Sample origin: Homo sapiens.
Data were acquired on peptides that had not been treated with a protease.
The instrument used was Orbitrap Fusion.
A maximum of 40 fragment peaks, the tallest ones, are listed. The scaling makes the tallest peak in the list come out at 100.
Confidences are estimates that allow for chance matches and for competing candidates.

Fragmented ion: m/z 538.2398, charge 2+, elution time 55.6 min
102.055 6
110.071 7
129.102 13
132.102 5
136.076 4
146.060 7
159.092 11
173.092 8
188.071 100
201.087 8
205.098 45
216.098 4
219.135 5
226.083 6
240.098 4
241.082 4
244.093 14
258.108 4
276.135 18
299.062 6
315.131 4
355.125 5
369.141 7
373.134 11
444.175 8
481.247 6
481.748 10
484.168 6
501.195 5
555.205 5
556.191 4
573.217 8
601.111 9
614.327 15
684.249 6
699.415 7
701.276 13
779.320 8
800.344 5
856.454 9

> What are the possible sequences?
- AENEEQVAW: firm, 99%

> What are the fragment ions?
y1: 205.10
y2: 276.14
b6: 701.28
imm(W): 159.09
internal ENE: 373.13
a2: 173.09
b5: 573.22
b4: 444.18
b2: 201.09
b6-NH3: 684.25
imm(E): 102.06
internal NEEQ: 501.20
b7: 800.34
internal ENE-H2O: 355.13
b5-H2O: 555.21
b5-NH3: 556.19
b3: 315.13

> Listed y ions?
y1 and y2.